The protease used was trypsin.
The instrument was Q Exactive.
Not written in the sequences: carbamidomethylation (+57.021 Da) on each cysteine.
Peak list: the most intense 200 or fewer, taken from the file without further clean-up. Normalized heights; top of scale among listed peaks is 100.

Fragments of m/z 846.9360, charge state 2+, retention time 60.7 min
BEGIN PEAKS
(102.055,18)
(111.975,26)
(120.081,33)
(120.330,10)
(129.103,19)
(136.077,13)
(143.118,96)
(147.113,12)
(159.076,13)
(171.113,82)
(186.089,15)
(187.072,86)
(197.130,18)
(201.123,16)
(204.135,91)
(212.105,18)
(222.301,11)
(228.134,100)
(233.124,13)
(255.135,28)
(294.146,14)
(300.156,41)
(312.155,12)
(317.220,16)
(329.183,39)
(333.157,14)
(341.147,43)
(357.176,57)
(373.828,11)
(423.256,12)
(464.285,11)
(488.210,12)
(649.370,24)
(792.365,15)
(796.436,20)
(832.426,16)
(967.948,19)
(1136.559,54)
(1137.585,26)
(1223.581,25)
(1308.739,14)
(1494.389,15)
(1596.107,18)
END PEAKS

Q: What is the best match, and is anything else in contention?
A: GLGEISPNEFGQFIGK
Conf.: 99%

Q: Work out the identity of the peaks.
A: 228.134 [b3], 143.118 [a2], 204.135 [y2], 187.072 [internal GE], 171.113 [b2], 357.176 [b4], 1136.559 [y10], 341.147 [internal PNE], 300.156 [internal LGE], 329.183 [a4], 120.081 [imm(F)], 649.370 [y6], 796.436 [y7], 129.103 [y1-H2O], 212.105 [internal PN], 102.055 [imm(E)], 201.123 [internal IS], 317.220 [y3], 186.089 [internal GQ], 333.157 [internal FGQ], 159.076 [internal GE-CO], 147.113 [y1], 464.285 [y4]

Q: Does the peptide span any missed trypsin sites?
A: There are none.